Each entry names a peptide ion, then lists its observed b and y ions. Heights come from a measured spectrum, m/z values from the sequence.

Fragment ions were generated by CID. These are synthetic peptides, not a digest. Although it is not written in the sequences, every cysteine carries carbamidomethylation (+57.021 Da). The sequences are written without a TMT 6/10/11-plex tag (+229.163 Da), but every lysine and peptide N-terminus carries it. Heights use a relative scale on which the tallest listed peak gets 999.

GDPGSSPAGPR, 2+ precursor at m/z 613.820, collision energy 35
287.192=30 b1|402.219=899 b2|497.283=30 y5|584.315=20 y6|
643.325=10 b5|730.357=50 b6|825.421=999 y9|898.447=40 b8|
940.448=10 y10|955.468=40 b9|1052.521=10 b10

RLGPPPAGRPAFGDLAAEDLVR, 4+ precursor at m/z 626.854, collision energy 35
278.692=20 b3^2|327.218=20 b4^2|375.745=70 b5^2|377.903=40 b9^3|
387.271=180 y3|424.271=20 b6^2|433.933=20 b11^3|459.790=10 b7^2|
482.956=10 b12^3|488.301=20 b8^2|502.298=100 y4|510.607=10 y14^3|
540.305=999 b14^3|553.293=10 y16^3|556.377=20 b3|566.351=40 b9^2|
578.000=100 b15^3|601.679=100 b16^3|614.877=100 b10^2|617.995=40 y18^3|
631.341=10 y5|650.396=30 b11^2|668.372=160 b18^3|669.353=10 y20^3|
702.378=70 y6|706.715=340 b19^3|707.048=529 y21^3|744.409=100 b20^3|
750.482=10 b5|752.441=30 b13^2|773.415=50 y7|777.432=30 b21^3|
793.918=20 y15^2|809.954=60 b14^2|866.496=10 b15^2|877.963=120 y17^2|
886.499=180 y8|902.015=40 b16^2|926.489=60 y18^2|937.534=20 b17^2|
975.016=20 y19^2|1001.526=10 y9|1058.548=10 y10|1059.568=40 b19^2|
1060.068=50 y21^2|1116.110=30 b20^2

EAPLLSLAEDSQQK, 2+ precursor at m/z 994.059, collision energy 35
359.213=260 b1|376.276=330 y1|430.250=440 b2|504.334=120 y2|
527.303=60 b3|574.311=10 y8^2|632.393=70 y3|640.387=370 b4|
674.370=20 y10^2|719.425=999 y4|730.912=30 y11^2|753.471=490 b5|
779.438=30 y12^2|814.956=80 y13^2|834.452=260 y5|840.503=360 b6|
953.587=779 b7|963.494=470 y6|1024.624=240 b8|1034.532=360 y7|
1147.616=260 y8|1153.667=280 b9|1234.648=559 y9|1268.694=669 b10|
1347.732=160 y10|1355.726=70 b11|1460.816=50 y11|1483.784=50 b12|
1557.869=480 y12|1611.843=210 b13|1628.906=100 y13